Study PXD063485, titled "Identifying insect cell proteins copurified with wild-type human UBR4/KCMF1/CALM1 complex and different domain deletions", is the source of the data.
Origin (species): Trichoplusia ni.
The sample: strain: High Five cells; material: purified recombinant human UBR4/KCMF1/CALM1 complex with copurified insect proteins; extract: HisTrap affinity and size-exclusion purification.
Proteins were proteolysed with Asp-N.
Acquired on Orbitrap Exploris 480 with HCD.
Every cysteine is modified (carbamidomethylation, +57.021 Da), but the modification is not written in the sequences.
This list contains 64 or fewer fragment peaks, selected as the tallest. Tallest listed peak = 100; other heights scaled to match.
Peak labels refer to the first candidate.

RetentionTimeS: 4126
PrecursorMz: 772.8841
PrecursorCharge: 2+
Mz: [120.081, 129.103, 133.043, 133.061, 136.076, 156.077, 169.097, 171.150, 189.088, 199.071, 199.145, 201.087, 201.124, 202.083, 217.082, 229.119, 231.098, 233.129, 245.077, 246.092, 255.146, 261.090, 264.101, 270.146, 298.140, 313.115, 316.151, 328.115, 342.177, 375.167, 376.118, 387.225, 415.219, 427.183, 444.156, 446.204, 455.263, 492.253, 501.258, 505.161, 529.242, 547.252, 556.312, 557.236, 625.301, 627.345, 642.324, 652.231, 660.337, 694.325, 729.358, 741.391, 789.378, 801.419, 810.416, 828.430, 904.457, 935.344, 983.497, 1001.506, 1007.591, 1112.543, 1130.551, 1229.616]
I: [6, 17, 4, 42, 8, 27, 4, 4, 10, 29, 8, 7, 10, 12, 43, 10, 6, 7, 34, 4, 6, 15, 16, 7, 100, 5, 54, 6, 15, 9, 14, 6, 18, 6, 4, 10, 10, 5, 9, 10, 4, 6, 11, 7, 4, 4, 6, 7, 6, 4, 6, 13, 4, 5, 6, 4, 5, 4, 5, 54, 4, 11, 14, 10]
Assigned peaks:
  156.08 y1
  255.15 y2
  342.18 y3
  455.26 y4
  556.31 y5
  627.35 y6
  741.39 y7
  904.46 y8
  1001.51 y9
  501.26 y9^2+
  1130.55 y10
  1229.62 y11
  217.08 b2
  316.15 b3
  415.22 b4
  983.50 y9-H2O
  492.25 y9-H2O^2+
  1112.54 y10-H2O
  199.07 b2-H2O
  298.14 b3-H2O
  189.09 a2
  387.23 a4
  171.15 internal VV-CO
  199.15 internal VV
  201.12 internal TV
  229.12 internal VE
  375.17 internal PYN
  446.20 internal PYNA
  547.25 internal PYNAT
  660.34 internal PYNATL
  136.08 Imm-Y
Proposed peptides:
  DTVVEPYNATLSVH - 99%
Modifications: none | Calculated mass: 1543.7518 Da | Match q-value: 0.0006 | Observed mass: 1543.754 Da | Peptide ends: one end was not made by the enzyme | Stretches of unproven order: D1-T2